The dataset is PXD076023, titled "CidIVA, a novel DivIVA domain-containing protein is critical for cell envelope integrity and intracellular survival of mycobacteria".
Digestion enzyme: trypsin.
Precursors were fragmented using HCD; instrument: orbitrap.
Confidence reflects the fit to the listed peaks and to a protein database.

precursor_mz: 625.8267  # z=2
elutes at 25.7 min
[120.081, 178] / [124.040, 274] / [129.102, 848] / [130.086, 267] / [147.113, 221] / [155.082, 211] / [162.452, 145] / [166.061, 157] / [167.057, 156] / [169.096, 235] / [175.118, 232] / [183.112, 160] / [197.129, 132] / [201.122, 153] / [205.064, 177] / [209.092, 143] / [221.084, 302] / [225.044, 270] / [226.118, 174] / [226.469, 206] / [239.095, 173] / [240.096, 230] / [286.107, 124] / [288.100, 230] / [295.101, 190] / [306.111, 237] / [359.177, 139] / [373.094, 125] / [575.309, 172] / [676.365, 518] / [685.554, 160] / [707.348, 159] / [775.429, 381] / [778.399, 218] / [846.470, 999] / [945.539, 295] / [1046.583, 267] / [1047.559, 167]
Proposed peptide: GM[Oxidation]TVAVTESLAR - 0.99
Modified residues: oxidation on M2; Molecular formula: C51H91N15O19S; Theoretical neutral mass: 1249.6336 Da; Error: +4.2 ppm; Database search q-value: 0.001; Observed mass: 1249.639 Da; Residues the ladder does not order: G1-M2, E8-A11
Identified fragments: y1 at 175.118, b2 at 205.064, b3-H2O at 288.100, b3 at 306.111, y5 at 575.309, y6 at 676.365, y7 at 775.429, y8 at 846.470, y9 at 945.539, y10 at 1046.583